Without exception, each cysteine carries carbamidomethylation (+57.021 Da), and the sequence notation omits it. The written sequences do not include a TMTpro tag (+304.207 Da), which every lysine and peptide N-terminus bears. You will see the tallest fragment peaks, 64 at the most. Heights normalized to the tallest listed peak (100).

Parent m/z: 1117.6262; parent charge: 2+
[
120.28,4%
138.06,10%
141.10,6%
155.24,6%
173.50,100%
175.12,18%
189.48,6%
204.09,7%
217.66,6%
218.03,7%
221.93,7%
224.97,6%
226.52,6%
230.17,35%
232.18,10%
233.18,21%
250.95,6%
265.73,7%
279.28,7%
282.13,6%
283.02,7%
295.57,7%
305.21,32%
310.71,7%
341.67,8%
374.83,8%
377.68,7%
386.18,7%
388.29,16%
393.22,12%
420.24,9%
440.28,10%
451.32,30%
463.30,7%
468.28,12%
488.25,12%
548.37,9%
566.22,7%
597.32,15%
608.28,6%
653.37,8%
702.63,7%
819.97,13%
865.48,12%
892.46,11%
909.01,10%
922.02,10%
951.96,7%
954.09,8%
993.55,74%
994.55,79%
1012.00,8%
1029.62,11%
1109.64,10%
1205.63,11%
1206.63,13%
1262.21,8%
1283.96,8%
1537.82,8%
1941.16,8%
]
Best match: YEKPDGSPVFIAFR 99%
Mods: only the fixed ones | Theoretical neutral mass: 2233.2392 Da | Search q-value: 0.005 | Source protein: CD166 antigen (Alcam, O35112) | Protein positions: 58-71 | Organism: Rattus norvegicus | Measured neutral mass: 2233.238 Da | Order not fixed by the main ion series: P4-D5, G6-V9, F10-I11, A12-F13
Identified fragments: y1 (175.12), tag ion (305.21), y3 (393.22), a1 (440.28), b1 (468.28), b2 (597.32), y5 (653.37), y9 (993.55), y9 13C (994.55), b3 (1029.62), b4-NH3 (1109.64), y11 (1205.63), y11 13C (1206.63)

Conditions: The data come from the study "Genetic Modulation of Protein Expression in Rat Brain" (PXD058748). Organism(s): Rattus norvegicus. Sample conditions: material: whole brain. For digestion, trypsin was used. Instrument: Orbitrap Fusion, HCD.